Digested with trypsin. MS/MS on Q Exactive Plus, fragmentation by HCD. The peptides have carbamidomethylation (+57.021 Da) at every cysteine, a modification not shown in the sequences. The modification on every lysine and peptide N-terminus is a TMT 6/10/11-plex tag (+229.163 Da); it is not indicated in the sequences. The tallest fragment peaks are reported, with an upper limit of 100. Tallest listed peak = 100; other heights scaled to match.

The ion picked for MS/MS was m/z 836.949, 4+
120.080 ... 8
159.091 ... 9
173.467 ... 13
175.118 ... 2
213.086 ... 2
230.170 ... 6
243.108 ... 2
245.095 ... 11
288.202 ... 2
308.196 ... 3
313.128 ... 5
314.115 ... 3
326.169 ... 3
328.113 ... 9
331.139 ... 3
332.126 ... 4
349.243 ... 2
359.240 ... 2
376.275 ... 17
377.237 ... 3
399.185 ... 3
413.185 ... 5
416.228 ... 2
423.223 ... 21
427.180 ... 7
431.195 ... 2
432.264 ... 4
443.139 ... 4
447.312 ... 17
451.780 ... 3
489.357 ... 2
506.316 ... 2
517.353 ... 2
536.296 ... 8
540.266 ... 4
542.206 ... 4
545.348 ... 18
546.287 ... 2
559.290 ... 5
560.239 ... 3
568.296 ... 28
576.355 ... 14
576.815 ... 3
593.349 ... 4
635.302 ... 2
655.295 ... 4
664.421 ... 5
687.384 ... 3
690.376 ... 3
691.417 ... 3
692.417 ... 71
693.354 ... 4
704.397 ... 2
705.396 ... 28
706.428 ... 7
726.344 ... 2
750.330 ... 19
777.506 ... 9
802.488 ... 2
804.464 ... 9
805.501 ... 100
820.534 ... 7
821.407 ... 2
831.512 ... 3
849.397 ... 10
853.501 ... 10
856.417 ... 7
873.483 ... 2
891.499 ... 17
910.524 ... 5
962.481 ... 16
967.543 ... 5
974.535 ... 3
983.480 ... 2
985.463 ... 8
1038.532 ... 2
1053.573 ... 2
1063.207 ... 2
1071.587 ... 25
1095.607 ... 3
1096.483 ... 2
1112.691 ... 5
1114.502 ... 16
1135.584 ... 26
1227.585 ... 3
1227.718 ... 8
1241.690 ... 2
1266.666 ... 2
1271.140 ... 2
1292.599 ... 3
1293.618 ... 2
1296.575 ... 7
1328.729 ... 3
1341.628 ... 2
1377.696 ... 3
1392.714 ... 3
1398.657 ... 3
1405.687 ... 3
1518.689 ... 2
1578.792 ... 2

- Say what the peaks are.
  [(120.08, "F immonium"), (159.09, "W immonium"), (213.09, "int DP"), (230.17, "tag ion"), (245.10, "int PM[Oxidation]"), (308.20, "int IPP"), (313.13, "int WSG-H2O"), (314.12, "int PM[Oxidation]S-H2O"), (326.17, "int PID"), (328.11, "int DPD"), (331.14, "int WSG"), (332.13, "int PM[Oxidation]S"), (376.28, "y1+"), (423.22, "int PPID"), (427.18, "int PDDV"), (431.20, "int PM[Oxidation]SV"), (432.26, "b2+"), (443.14, "int DPDD"), (447.31, "y2+"), (517.35, "a3+"), (536.30, "y8-CH4SO++"), (540.27, "int PDDVI"), (545.35, "b3+"), (559.29, "y8-H2O++"), (560.24, "int PM[Oxidation]SVE"), (568.30, "y8++"), (576.36, "y3+"), (635.30, "int PPIDPD"), (664.42, "a4+"), (687.38, "y4-H2O+"), (692.42, "b4+"), (705.40, "y4+"), (726.34, "int PDDVIW"), (777.51, "a5+"), (804.46, "y5+"), (805.50, "b5+"), (873.48, "y6-H2O+"), (891.50, "y6+"), (974.54, "y7-CH4SO+"), (1038.53, "y7+"), (1071.59, "y8-CH4SO+"), (1112.69, "b8+"), (1135.58, "y8+"), (1227.72, "b9+"), (1241.69, "y10-CH4SO+"), (1328.73, "y11-CH4SO+"), (1392.71, "y11+"), (1578.79, "y12+")]

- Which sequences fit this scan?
  TTLFIPPIDPDDVIWSGLPM[Oxidation]SVEEAK
Assignment confidence: 99%

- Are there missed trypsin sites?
  Missed cleavages: none.